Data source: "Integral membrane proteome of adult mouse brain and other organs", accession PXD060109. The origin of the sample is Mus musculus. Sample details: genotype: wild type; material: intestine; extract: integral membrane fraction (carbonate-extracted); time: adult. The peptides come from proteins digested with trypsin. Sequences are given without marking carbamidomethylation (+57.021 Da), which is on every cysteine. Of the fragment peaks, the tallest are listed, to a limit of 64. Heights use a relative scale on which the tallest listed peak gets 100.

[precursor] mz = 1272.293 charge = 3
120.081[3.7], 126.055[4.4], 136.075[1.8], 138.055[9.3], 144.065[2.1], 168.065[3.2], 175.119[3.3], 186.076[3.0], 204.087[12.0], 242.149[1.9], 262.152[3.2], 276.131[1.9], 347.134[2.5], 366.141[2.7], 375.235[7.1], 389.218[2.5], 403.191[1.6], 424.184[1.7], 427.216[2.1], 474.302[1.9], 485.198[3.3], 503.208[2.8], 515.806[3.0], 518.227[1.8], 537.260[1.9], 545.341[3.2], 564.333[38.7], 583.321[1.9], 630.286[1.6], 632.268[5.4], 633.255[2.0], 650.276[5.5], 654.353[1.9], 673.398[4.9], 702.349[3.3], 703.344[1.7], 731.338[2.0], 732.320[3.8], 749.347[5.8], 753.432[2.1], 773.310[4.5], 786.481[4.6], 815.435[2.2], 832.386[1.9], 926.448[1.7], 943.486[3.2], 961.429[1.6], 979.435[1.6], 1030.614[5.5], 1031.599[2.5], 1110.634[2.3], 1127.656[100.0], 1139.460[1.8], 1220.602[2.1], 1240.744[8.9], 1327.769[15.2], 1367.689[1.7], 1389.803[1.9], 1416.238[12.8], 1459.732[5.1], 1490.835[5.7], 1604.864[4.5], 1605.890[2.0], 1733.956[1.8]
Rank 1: SDVNSFVTECEPSELFQLQNYSLPPFLQAVLSR
Reliability: 0.99
Molecular formula: C171H260N42O55S | Calculated monoisotopic mass: 3813.8560 Da | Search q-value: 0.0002 | Neutral mass: 3813.857 Da | Order taken from the database: S1-S5, T8-E9, E11-Q19, P25-F26
Peak annotations: y1+ = 175.119 | y2+ = 262.152 | y3+ = 375.235 | y4+ = 474.302 | y5+ = 545.341 | y6+ = 673.398 | y7+ = 786.481 | y9+ = 1030.614 | y9++ = 515.806 | y10+ = 1127.656 | y10++ = 564.333 | y11+ = 1240.744 | y12+ = 1327.769 | y13+ = 1490.835 | y14+ = 1604.864 | b5+ = 503.208 | b6+ = 650.276 | b7+ = 749.347 | b9+ = 979.435 | b10+ = 1139.460 | y10-NH3+ = 1110.634 | b5-H2O+ = 485.198 | b6-H2O+ = 632.268 | b6-NH3+ = 633.255 | b7-H2O+ = 731.338 | b7-NH3+ = 732.320 | b8-H2O+ = 832.386 | b9-H2O+ = 961.429 | internal QL = 242.149 | internal FQ = 276.131 | internal LFQ = 389.218 | internal PSEL = 427.216 | internal PPFLQ = 583.321 | internal PSELFQ = 702.349 | Imm-F = 120.081 | Imm-Y = 136.075